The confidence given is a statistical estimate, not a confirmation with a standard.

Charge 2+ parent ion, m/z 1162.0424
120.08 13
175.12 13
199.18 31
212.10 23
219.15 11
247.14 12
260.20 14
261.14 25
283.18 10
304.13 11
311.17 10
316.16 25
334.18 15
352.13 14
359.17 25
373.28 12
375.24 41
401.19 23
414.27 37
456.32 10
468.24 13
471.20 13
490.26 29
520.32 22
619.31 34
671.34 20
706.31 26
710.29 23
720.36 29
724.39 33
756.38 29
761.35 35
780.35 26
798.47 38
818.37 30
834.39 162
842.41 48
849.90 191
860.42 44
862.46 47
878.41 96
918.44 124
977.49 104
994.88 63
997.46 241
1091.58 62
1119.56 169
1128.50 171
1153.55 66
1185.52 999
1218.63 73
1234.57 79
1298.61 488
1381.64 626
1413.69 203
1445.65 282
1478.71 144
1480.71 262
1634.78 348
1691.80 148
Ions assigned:
m/z 175.12: y1 +R
m/z 375.24: y3 +SI
m/z 490.26: y4 +D
m/z 619.31: y5 +E
m/z 720.36: y6 +T
m/z 997.46: y8 +YN
m/z 1128.50: y9 +M
m/z 1185.52: y10 +G
m/z 1298.61: y11 +L
m/z 1445.65: y12 +M(+15.99)
m/z 849.90: y15^2 +PGV
m/z 878.41: y16^2 +G
m/z 247.14: b2 +VF
m/z 334.18: b3 +S
m/z 1381.64: y12-CH4SO
m/z 1480.71: y13-CH4SO
m/z 1634.78: y15-CH4SO
m/z 1691.80: y16-CH4SO
m/z 316.16: b3-H2O
m/z 219.15: a2
m/z 212.10: int. GPG
m/z 311.17: int. GPGV
m/z 401.19: int. PGVM(+15.99)
m/z 120.08: immonium F
Ranked matches:
1. VFSFSGPGVM(+15.99)LGMYNTEDSIR, probability 99%
Modifications: oxidation on M10
Calculated mass: 2322.0661 Da
Mass error: +1.8 ppm
Intensity explained: 69%
Bonds covered: 14 of 20
Measured neutral mass: 2322.070 Da

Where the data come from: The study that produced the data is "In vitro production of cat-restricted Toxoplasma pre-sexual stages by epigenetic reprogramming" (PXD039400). The study covers Homo sapiens and Toxoplasma gondii RH. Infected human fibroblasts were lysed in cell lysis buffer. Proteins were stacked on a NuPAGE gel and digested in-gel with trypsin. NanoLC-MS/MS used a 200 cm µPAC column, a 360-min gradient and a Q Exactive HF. Peptides were produced with trypsin as the protease. Acquired on Q Exactive HF.